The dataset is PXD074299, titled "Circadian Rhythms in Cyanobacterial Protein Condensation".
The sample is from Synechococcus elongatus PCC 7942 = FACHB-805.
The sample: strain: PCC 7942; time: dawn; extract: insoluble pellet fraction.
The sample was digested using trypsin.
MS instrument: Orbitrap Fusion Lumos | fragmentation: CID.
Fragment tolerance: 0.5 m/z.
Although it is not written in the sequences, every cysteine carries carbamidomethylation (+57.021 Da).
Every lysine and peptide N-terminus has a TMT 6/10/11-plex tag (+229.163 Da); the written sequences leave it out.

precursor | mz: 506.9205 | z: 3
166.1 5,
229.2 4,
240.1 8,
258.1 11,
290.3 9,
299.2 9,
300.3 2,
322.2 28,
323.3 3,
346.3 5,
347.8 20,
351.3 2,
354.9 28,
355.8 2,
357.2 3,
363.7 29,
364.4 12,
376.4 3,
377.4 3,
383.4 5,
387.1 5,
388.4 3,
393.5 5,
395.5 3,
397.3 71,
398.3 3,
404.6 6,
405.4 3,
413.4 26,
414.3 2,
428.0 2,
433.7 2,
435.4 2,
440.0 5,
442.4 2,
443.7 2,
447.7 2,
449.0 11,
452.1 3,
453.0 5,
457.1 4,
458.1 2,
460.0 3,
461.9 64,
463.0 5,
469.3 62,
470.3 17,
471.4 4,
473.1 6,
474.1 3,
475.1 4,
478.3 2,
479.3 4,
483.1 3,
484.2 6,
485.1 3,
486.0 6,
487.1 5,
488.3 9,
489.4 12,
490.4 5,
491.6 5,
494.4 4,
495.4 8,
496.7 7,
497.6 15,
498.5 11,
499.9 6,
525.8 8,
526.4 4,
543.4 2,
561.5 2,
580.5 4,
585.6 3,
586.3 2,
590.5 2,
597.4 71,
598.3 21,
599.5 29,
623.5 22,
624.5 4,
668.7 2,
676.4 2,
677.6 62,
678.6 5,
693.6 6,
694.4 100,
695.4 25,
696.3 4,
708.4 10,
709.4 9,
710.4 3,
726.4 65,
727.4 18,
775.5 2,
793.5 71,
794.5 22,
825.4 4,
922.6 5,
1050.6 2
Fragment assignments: {"166.1": "y1", "299.2": "y4++", "322.2": "y2", "347.8": "b4++", "354.9": "y5-H2O++", "363.7": "y5++", "397.3": "b5++", "413.4": "y6++", "449.0": "y7++", "461.9": "b6++", "469.3": "y3", "470.3": "y3 isotope", "494.4": "b2", "597.4": "y4", "598.3": "y4 isotope", "599.5": "b8++", "623.5": "b3", "624.5": "b3 isotope", "676.4": "b4-H2O", "677.6": "b9++", "694.4": "b4", "695.4": "b4 isotope", "708.4": "y5-H2O", "726.4": "y5", "727.4": "y5 isotope", "793.5": "b5", "794.5": "b5 isotope", "825.4": "y6", "922.6": "b6", "1050.6": "b7"}
Candidate: YTEAVEQFRM[Oxidation]
Certainty: secure
Molecular formula: C64[13C]4H104N15[15N]O21S; Mass error: +0.6 ppm; Bond coverage: 8 of 9; Protein: Carboxysome shell protein CcmK2 (ccmK2, Q03511); Position in protein: 93-102; Residues whose order the peaks leave open: Y1-T2